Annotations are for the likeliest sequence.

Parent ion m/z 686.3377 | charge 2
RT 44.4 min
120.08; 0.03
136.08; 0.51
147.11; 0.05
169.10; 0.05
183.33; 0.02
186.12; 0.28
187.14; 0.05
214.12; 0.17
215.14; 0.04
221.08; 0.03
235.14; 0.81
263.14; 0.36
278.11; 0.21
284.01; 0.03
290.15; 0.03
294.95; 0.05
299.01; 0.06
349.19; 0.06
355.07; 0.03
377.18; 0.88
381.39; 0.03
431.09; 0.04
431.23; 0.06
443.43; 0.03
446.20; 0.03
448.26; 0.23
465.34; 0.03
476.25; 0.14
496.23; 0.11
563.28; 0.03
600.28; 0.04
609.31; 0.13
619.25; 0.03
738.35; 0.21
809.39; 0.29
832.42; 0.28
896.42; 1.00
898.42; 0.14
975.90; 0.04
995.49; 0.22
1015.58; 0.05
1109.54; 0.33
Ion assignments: 136.08 is immonium Y; 147.11 is y(1); 186.12 is int(NV-CO); 214.12 is int(NV); 235.14 is a(2); 263.14 is b(2); 278.11 is int(YN); 349.19 is y(3); 377.18 is b(3); 448.26 is a(4); 476.25 is b(4); 496.23 is y(4); 563.28 is b(5); 609.31 is y(5); 738.35 is y(6); 809.39 is y(7); 832.42 is y(8)-CH4SO; 896.42 is y(8); 995.49 is y(9); 1109.54 is y(10)
Leading candidate: VYNVSAEIM[+15.9949]AMK - 95%
Modified residues: oxidation on M9
Calculated mass: 1370.6574 Da
Explained intensity: 87%
Bond coverage: 9 of 11
Protein: Macrophage scavenger receptor types I and II (MSR1, P21757)
Protein positions: 219-230
Neutral mass: 1370.661 Da
Order not shown by the fragments: V1-Y2, A10-M11

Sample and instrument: This sample is of Homo sapiens origin. Proteins were cut into peptides with trypsin. The spectra were recorded with HCD fragmentation.